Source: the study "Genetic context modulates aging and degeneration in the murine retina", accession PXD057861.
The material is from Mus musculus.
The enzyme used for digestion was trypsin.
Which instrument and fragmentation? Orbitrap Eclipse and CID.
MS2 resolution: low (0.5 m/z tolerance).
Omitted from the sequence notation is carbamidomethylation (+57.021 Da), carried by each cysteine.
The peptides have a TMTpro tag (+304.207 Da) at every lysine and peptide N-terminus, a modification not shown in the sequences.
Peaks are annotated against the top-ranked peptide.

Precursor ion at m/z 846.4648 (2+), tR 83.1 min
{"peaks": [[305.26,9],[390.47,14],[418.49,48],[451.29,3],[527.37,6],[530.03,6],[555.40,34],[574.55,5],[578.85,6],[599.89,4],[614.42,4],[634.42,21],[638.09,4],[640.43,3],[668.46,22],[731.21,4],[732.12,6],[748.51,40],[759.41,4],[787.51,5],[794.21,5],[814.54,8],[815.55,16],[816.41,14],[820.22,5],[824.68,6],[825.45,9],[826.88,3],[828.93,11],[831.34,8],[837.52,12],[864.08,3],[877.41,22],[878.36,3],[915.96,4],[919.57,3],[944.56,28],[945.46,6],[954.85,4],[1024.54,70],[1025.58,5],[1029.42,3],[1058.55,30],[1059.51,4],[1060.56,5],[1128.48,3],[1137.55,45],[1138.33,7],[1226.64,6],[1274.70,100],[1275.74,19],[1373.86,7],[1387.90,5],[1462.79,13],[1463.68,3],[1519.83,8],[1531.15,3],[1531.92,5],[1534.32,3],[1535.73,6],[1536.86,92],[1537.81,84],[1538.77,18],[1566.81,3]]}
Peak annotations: 634.42 (y6), 748.51 (y7), 877.41 (y8), 1024.54 (y9), 1137.55 (y10), 1274.70 (y11), 638.09 (y11^2+), 418.49 (b1), 555.40 (b2), 668.46 (b3), 815.55 (b4), 944.56 (b5), 1058.55 (b6), 1226.64 (b8), 1373.86 (b9), 390.47 (a1), 527.37 (a2), 640.43 (a3), 787.51 (a4), 837.52 (prec-H2O^2+), 878.36 (y8 M+1), 945.46 (b5 M+1), 1025.58 (y9 M+1), 1059.51 (b6 M+1), 1275.74 (y11 M+1)
Match: LHLFENPAFSGR (confident)
Chemical formula: C72[13C]7H119N19[15N]2O20
Error: +2.0 ppm
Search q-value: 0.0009
Source protein: Beta-crystallin B3 (Crybb3, Q9JJU9)
Position in protein: 116-127
Organism: Mus musculus